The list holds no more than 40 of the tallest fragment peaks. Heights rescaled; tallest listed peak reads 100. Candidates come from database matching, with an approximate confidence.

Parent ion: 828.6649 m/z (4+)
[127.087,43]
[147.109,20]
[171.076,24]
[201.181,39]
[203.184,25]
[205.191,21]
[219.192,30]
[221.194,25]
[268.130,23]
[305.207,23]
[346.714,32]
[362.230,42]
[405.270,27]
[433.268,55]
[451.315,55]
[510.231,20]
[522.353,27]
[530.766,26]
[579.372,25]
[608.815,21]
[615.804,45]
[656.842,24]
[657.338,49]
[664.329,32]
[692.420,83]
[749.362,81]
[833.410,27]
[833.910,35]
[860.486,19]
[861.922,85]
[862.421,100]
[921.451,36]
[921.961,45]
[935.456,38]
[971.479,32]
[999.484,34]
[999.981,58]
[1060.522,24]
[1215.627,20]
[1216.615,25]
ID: (+304.21)-GAP(+15.99)GDRGEP(+15.99)GPP(+15.99)GPAGFAGPPGADGQP(+15.99)GAK(+304.21)
Confidence: very low
Ion assignments:
[127.087,43] (?)
[147.109,20] (?)
[171.076,24] (internal P(+15.99)G)
[201.181,39] (?)
[203.184,25] (?)
[205.191,21] (?)
[219.192,30] (?)
[221.194,25] (?)
[268.130,23] (internal P(+15.99)GP)
[305.207,23] (?)
[346.714,32] (y4++)
[362.230,42] (b1)
[405.270,27] (a2)
[433.268,55] (b2)
[451.315,55] (y1)
[510.231,20] (?)
[522.353,27] (y2)
[530.766,26] (b8++)
[579.372,25] (y3)
[608.815,21] (?)
[615.804,45] (b10++)
[656.842,24] (?)
[657.338,49] (?)
[664.329,32] (b11++)
[692.420,83] (y4)
[749.362,81] (b13++)
[833.410,27] (b15++)
[833.910,35] (b15++ M+1)
[860.486,19] (y6-NH3)
[861.922,85] (b16++)
[862.421,100] (b16++ M+1)
[921.451,36] (?)
[921.961,45] (?)
[935.456,38] (b17++)
[971.479,32] (?)
[999.484,34] (b19++)
[999.981,58] (b19++ M+1)
[1060.522,24] (b8)
[1215.627,20] (?)
[1216.615,25] (?)

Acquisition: Organism of origin: Capra hircus. Sample conditions: strain: Anhui white goat; material: ovary; itraq mix: prepubertal and pubertal ovaries. The protein sample was treated with trypsin for digestion. The spectra were recorded on Q Exactive HF.